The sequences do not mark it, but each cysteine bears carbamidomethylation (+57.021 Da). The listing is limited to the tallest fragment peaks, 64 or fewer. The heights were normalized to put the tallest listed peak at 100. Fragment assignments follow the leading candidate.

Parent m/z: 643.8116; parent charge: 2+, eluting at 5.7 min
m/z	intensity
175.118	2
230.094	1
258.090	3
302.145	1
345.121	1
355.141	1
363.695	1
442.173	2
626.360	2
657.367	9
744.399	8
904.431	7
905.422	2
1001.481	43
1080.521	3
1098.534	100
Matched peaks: {"y1 +R": 175.118, "y6": 657.367, "y7 +S": 744.399, "y8 +C": 904.431, "y9 +P": 1001.481, "y10 +P": 1098.534, "y7-H2O++": 363.695, "y10-H2O": 1080.521, "PC-CO internal": 230.094, "PC internal": 258.090, "PCS internal": 345.121, "PPC internal": 355.141, "SPPC internal": 442.173}
Putative IDs:
1. TSPPCSPANLSR 0.99
Mods: only the fixed ones; Calculated mass: 1285.6085 Da; Mass error: +0.1 ppm; Intensity explained: 98%; Measured neutral mass: 1285.609 Da

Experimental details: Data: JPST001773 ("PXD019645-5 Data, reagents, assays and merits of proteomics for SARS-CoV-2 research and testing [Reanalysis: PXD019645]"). Digested with trypsin. Data acquired on Orbitrap Fusion Lumos.